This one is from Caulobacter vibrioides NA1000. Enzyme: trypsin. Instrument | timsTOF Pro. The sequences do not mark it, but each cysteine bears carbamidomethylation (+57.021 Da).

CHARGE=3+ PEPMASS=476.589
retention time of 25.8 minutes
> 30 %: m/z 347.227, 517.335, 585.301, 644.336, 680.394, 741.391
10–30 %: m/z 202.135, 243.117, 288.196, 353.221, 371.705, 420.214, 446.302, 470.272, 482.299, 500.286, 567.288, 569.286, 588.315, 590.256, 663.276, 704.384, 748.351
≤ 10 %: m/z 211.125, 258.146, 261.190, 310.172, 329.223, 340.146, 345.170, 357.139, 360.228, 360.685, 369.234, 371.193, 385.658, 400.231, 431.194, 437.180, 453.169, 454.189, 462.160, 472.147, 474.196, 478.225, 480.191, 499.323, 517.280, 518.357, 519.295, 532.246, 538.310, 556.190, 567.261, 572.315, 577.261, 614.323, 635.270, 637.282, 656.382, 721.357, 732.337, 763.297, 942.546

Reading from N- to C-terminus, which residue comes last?
Lysine [K].

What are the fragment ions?
347.227: y3+ +SLK, 446.302: y4+ +V, 517.335: y5+ +A, 680.394: y6+ +Y, 470.272: b5+, 585.301: b6+ +D, 748.351: b7+ +Y, 329.223: y3-H2O+, 499.323: y5-H2O+, 567.288: b6-H2O+, 258.146: internal-AVS

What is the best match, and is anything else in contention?
LKNGGDYYAVSLK (99%)

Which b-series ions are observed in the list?
b5, b6 and b7.

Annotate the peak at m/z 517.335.
The peak at m/z 517.335 is the ion y5+, which here means the last 5 residues (AVSLK), charge 1+.

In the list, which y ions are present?
y3, y4, y5 and y6.